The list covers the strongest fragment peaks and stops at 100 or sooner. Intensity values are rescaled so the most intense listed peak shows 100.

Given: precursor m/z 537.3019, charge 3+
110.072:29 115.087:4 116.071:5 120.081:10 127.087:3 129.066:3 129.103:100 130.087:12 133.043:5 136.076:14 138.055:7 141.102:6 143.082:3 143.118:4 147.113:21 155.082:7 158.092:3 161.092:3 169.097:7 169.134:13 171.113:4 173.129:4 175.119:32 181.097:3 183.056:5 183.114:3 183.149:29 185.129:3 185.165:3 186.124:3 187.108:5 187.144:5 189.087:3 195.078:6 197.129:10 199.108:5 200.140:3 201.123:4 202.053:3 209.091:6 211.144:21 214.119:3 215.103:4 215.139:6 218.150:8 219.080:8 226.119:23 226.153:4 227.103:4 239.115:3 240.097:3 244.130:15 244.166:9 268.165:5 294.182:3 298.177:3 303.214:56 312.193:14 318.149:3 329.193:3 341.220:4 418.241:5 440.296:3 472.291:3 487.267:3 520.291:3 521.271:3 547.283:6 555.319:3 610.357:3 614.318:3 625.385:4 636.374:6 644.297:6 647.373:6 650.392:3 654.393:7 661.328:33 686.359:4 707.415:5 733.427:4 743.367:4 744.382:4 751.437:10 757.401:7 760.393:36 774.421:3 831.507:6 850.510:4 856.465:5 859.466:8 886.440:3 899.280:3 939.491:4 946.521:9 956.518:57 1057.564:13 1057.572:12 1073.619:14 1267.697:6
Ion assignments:
* 175.119 = y1
* 303.214 = y2
* 418.241 = y3
* 547.283 = y4
* 661.328 = y5
* 760.393 = y6
* 859.466 = y7
* 956.518 = y8
* 1057.564 = y9
* 1267.697 = y11
* 215.103 = b2
* 751.437 = b7
* 850.510 = b8
* 158.092 = y1-NH3
* 644.297 = y5-NH3
* 743.367 = y6-NH3
* 939.491 = y8-NH3
* 268.165 = b5-H2O²⁺
* 636.374 = b6-H2O
* 733.427 = b7-H2O
* 187.108 = a2
* 294.182 = int. PIT-H2O
* 298.177 = int. TPV
* 312.193 = int. PIT
Potential peptides:
1) VDKPITPVVNEDKR	0.99
Formula: C70H120N20O23 | Precursor mass error: +0.2 ppm | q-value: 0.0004 | Order taken from the database: V1-D2, P4-I5

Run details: Species in the dataset: Spodoptera frugiperda and Trichoplusia ni. The protein sample was treated with trypsin for digestion. Note that fragments of known charge are reported as if singly charged.